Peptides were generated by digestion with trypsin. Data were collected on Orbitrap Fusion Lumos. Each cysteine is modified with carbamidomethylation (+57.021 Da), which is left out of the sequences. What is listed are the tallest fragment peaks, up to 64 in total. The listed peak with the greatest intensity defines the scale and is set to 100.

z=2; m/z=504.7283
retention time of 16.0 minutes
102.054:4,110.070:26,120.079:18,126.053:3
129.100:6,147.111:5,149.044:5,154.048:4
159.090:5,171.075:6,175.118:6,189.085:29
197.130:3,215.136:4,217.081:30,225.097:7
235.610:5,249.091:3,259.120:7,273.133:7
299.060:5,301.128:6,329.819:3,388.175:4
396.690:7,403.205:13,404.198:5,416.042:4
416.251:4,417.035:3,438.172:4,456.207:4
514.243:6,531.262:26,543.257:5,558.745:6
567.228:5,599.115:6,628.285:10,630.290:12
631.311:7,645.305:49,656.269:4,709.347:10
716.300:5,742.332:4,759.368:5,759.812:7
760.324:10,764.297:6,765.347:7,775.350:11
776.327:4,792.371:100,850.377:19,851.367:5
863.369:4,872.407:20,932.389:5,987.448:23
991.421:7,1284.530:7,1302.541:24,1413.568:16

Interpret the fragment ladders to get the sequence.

The precursor appears at m/z 504.7283 with charge 2+; its neutral mass is 1007.442 Da.

The y ions, taken from the C-terminus, build up from water plus a proton (19.018):
y1 175.118: +156.100 = R
y3 403.205: +228.087 = a gap that could be M + P, or N + N
y4 531.262: +128.057 = Q
y5 645.305: +114.043 = N
y6 792.371: +147.066 = F
The whole peptide (MH+) lies 216.08 above the last y ion, matching a gap that could be D + T, or E + S

Partial sequence: [216.08]FNQ[228.087]R.

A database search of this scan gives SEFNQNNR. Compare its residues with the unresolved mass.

216.08 = SE (calculated 216.075)
228.087 = NN (calculated 228.086)
Whole peptide: calculated 1007.442 Da, measured 1007.442.

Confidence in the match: secure, 99%
Matched peaks: 102.054 = immonium E; 120.079 = immonium F; 175.118 = y1; 189.085 = a2; 217.081 = b2; 388.175 = y6-NH3²⁺; 396.690 = y6²⁺; 403.205 = y3; 531.262 = y4; 628.285 = y5-NH3; 645.305 = y5; 775.350 = y6-NH3; 792.371 = y6